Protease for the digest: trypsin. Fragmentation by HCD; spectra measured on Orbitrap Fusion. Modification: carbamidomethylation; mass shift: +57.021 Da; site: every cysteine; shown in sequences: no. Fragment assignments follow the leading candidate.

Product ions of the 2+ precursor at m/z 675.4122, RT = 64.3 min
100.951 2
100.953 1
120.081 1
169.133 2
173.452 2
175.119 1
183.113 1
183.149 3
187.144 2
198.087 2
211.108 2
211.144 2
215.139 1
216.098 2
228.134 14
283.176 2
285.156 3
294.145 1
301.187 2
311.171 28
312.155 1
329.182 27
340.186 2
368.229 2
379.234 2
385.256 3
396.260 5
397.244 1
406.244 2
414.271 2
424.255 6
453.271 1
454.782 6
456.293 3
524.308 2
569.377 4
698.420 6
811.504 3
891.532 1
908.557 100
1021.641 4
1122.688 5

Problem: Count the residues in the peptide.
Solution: It has 12 residues.

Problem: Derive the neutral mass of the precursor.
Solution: Multiplying (m/z − 1.00728) by 2 gives a neutral mass of 1348.810 Da.

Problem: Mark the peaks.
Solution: y1 at 175.119, y3 at 385.256, y4 at 456.293, y5 at 569.377, y6 at 698.420, y7 at 811.504, y8 at 908.557, y8^2 at 454.782, y9 at 1021.641, y10 at 1122.688, b2 at 228.134, b3 at 329.182, y3-17 at 368.229, y8-17 at 891.532, b2-17 at 211.108, b3-18 at 311.171, b3-17 at 312.155, b4-18 at 424.255, a3 at 301.187, int. IP-28 at 183.149, int. TI-28 at 187.144, int. NT-18 at 198.087, int. IP at 211.144, int. TI at 215.139, int. NT at 216.098, int. PIE at 340.186, int. IPIE at 453.271, int. PIEIA at 524.308

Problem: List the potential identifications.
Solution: LNTIPIEIAPLR, probability 99%

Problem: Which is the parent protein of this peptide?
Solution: Signal-transduction regulatory protein (SMUL_0400, A0AA86E1F3, Sulfurospirillum multivorans), residues 297 to 308.

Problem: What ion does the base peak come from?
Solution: The ion y8 accounts for m/z 908.557: the last 8 residues (PIEIAPLR), charge 1+.